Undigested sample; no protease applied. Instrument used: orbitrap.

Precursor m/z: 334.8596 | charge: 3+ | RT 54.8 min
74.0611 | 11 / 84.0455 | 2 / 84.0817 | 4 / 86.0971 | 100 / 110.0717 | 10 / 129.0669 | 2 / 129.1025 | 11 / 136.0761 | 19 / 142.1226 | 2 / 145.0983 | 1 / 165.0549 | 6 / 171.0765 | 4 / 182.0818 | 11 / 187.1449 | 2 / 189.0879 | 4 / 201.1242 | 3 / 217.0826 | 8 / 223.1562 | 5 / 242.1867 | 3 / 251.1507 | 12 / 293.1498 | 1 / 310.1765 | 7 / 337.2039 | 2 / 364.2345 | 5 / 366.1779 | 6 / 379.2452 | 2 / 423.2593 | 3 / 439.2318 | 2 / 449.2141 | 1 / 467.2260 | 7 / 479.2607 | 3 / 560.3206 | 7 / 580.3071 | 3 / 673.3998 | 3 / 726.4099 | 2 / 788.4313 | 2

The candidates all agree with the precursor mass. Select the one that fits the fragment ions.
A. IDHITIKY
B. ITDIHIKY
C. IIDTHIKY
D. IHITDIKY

Choice B (ITDIHIKY). The b and y ions that match come to 6 for A, 8 for B, 5 for C and 6 for D.

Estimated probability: 0.99
Annotation: immonium T = 74.06; immonium K-NH3 = 84.08; immonium L/I = 86.10; immonium H = 110.07; immonium Y = 136.08; y1 = 182.08; a2 = 187.14; int(TD-CO) = 189.09; int(TD) = 217.08; int(IH-CO) = 223.16; int(IK) = 242.19; int(IH) = 251.15; y2-NH3 = 293.15; y2 = 310.18; y5 2+ = 337.20; int(IHI) = 364.23; int(DIH) = 366.18; int(HIK) = 379.25; y3 = 423.26; int(TDIH) = 467.23; int(DIHI) = 479.26; y4 = 560.32; b5 = 580.31; y5 = 673.40; y6 = 788.43